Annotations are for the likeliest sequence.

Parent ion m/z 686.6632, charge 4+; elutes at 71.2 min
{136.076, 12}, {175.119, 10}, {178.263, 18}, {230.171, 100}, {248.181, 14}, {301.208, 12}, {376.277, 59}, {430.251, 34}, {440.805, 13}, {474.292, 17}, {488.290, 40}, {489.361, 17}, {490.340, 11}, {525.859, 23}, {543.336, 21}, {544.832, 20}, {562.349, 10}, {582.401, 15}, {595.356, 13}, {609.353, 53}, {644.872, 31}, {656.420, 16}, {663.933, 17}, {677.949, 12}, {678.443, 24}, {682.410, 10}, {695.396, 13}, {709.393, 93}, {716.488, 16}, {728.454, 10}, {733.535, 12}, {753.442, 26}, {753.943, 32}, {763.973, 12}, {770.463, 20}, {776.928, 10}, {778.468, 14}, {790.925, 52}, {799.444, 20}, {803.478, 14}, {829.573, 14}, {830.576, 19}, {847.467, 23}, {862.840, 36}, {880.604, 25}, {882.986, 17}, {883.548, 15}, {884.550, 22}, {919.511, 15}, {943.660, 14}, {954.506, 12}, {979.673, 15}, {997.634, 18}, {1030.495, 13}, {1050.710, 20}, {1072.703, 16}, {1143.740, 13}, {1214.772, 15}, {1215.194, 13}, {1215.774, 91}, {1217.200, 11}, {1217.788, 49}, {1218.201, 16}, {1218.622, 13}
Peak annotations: y1 +K[TMT6plex] (376.277), y2 +K[TMT6plex] (733.535), y3 +F (880.604), y3++ (440.805), y4 +V (979.673), y4++ (490.340), y5 +A (1050.710), y5++ (525.859), y6++ +L (582.401), y7++ +Y (663.933), y8++ +E (728.454), y9++ +A (763.973), b4++ (488.290), b5++ +L (544.832), b6++ +E (609.353), b7++ +A (644.872), b8++ +E (709.393), b9++ +Y (790.925), b10++ +L (847.467), b11++ +A (882.986), prec-NH3++++ (682.410), immonium Y (136.076), whole tag (230.171)
Suggested sequence: [TMT6plex]-MK[TMT6plex]QELEAEYLAVFK[TMT6plex]K[TMT6plex]
ID confidence: 99%
Next best: nothing close
PTMs: a TMT 6/10/11-plex tag on the N-terminus, a TMT 6/10/11-plex tag on K2, a TMT 6/10/11-plex tag on K14 and a TMT 6/10/11-plex tag on K15 | Elemental formula: C116[13C]16H215N23[15N]4O32S | Calculated mass: 2742.6165 Da | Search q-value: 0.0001 | Neutral mass: 2742.624 Da | Residues whose order the peaks leave open: M1-E4

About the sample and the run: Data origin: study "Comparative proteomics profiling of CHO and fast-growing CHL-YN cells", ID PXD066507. Sample organism: Cricetulus griseus. Conditions of this sample: tmt channels: CHO-K1-IgG cells, CHL-YN-IgG cells, lung tissue (triplicates); fraction: 24. The proteins were cleaved with trypsin. MS/MS on Orbitrap Fusion Lumos, fragmentation by HCD.